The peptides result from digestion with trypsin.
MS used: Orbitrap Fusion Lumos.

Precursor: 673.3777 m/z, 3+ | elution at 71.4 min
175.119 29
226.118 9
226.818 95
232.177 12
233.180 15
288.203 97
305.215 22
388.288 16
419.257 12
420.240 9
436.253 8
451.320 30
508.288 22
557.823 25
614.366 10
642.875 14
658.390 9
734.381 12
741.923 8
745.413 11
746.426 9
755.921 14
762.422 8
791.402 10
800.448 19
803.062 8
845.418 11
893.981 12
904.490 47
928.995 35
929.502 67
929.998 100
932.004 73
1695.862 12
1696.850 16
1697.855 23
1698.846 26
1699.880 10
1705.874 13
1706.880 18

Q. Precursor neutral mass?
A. 2017.111 Da = 3 × (m/z − 1.00728).

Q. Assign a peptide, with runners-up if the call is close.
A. [+304.2071]-DFK[+304.2071]DLGPEVSFR
Match probability: 0.99

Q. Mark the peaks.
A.
175.119  y1
305.215  tag ion
420.240  b1
508.288  y4
557.823  b4²⁺
614.366  b5²⁺
642.875  b6²⁺
734.381  y6
755.921  b8²⁺
791.402  y7
904.490  y8

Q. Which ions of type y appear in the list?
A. y1, y4, y6, y7 and y8.

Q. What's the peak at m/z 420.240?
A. m/z 420.240 represents b1, namely the first residue (D), charge 1+.

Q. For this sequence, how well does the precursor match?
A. -0.8 ppm, based on a calculated m/z of 673.3783.